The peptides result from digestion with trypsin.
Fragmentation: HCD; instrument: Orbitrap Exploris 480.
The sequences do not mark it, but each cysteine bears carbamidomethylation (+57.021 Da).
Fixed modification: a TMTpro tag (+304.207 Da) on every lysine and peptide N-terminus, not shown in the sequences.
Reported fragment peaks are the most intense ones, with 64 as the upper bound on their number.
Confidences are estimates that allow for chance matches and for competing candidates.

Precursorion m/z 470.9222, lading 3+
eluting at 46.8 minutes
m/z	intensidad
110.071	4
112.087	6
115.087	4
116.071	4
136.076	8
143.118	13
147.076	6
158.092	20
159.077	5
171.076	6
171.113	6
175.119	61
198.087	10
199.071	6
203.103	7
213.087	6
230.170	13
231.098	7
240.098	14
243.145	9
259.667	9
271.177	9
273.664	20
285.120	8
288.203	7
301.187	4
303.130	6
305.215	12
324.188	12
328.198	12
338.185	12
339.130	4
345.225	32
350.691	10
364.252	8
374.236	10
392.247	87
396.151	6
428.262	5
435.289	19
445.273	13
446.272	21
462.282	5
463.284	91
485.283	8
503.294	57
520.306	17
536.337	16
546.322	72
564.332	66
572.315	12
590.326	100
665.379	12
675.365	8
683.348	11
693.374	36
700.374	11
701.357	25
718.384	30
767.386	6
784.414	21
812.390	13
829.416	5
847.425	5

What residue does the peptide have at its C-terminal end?
R, arginine.

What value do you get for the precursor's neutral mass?
1409.745 Da. Working: subtract the proton mass 1.00728 from the m/z, then multiply by 3.

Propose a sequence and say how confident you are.
SATEQSGTGIR (prob. 99%)

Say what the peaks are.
{"175.119": "y1", "288.203": "y2", "345.225": "y3", "446.272": "y4", "503.294": "y5", "590.326": "y6", "718.384": "y7", "847.425": "y8", "392.247": "b1", "463.284": "b2", "564.332": "b3", "693.374": "b4", "158.092": "y1-NH3", "271.177": "y2-NH3", "328.198": "y3-NH3", "428.262": "y4-H2O", "485.283": "y5-H2O", "243.145": "y5-H2O++", "572.315": "y6-H2O", "700.374": "y7-H2O", "701.357": "y7-NH3", "350.691": "y7-H2O++", "829.416": "y8-H2O", "445.273": "b2-H2O", "546.322": "b3-H2O", "675.365": "b4-H2O", "364.252": "a1", "435.289": "a2", "536.337": "a3", "665.379": "a4", "143.118": "internal GI-CO", "159.077": "internal GT", "171.113": "internal GI", "203.103": "internal TE-CO", "213.087": "internal TE-H2O", "231.098": "internal TE", "303.130": "internal SGTG", "112.087": "imm. R-NH3", "305.215": "whole tag"}

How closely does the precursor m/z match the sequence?
Calculation gives m/z 470.9218, hence an error of +0.9 ppm.